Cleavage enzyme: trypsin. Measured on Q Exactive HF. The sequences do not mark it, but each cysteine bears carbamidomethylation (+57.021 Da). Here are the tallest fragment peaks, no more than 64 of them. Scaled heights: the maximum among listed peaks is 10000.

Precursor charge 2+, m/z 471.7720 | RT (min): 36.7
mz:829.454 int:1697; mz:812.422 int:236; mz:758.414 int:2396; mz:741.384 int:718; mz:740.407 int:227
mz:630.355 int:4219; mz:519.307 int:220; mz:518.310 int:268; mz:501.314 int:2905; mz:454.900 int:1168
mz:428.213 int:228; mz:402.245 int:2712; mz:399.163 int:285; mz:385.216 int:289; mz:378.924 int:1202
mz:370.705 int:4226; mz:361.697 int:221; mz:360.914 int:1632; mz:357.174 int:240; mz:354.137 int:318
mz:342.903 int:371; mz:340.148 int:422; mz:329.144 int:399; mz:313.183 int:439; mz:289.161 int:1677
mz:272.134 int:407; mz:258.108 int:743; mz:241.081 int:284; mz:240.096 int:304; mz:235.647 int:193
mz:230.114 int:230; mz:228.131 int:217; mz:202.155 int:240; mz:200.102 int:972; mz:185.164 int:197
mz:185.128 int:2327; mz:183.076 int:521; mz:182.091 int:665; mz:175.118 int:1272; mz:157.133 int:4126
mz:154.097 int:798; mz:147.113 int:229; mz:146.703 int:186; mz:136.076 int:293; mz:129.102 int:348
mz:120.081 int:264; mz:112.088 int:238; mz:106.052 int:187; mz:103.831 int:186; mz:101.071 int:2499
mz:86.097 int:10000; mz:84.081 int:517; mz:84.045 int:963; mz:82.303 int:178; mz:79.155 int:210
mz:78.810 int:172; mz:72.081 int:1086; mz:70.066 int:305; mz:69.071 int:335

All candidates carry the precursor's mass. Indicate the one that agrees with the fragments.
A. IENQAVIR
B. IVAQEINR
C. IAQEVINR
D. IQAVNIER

Final answer: C, IAQEVINR. b and y ions with a match: 3 for A, 4 for B, 9 for C and 4 for D.

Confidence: 99%
Fragment matches: 175.118 y1, 289.161 y2, 402.245 y3, 501.314 y4, 630.355 y5, 758.414 y6, 829.454 y7, 185.128 b2, 313.183 b3, 272.134 y2-NH3, 385.216 y3-NH3, 740.407 y6-H2O, 741.384 y6-NH3, 370.705 y6-H2O^2+, 812.422 y7-NH3, 157.133 a2, 200.102 internal AQ, 230.114 internal QE-CO, 240.096 internal QE-H2O, 258.108 internal QE, 329.144 internal AQE, 357.174 internal QEV, 428.213 internal AQEV, 72.081 imm V, 84.045 imm E-H2O, 86.097 imm L/I, 101.071 imm Q, 112.088 imm R-NH3